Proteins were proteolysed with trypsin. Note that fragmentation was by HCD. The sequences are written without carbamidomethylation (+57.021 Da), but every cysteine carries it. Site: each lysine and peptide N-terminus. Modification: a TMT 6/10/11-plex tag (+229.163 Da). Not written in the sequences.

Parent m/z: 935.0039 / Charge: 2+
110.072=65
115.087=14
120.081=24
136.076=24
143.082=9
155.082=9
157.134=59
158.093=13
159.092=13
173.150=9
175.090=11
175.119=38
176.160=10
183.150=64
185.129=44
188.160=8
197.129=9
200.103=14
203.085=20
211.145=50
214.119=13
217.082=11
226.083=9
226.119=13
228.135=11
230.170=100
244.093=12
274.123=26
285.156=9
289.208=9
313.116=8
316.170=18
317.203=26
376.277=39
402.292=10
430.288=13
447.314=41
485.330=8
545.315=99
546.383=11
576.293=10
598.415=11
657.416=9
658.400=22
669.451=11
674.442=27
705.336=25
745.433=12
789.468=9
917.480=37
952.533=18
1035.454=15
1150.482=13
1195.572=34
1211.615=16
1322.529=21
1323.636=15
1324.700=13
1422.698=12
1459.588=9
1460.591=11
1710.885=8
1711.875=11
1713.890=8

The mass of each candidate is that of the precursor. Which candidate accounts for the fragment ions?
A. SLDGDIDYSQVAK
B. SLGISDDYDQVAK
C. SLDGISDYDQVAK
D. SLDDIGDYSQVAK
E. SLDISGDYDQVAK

E fits best. Matches among the b and y ions: 11 for A, 12 for B, 14 for C, 11 for D and 17 for E.

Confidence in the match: secure, 99%
Marked peaks:
* 230.170 = tag ion
* 545.315 = b3
* 447.314 = y2
* 376.277 = y1
* 917.480 = b7
* 1195.572 = b9
* 674.442 = y4
* 317.203 = b1
* 136.076 = immonium Y
* 658.400 = b4
* 952.533 = y6
* 1211.615 = y9
* 1323.636 = b10
* 1324.700 = y10
* 430.288 = b2
* 745.433 = b5
* 1422.698 = b11
* 546.383 = y3
* 402.292 = a2
* 789.468 = y5
* 289.208 = a1
* 657.416 = y4-NH3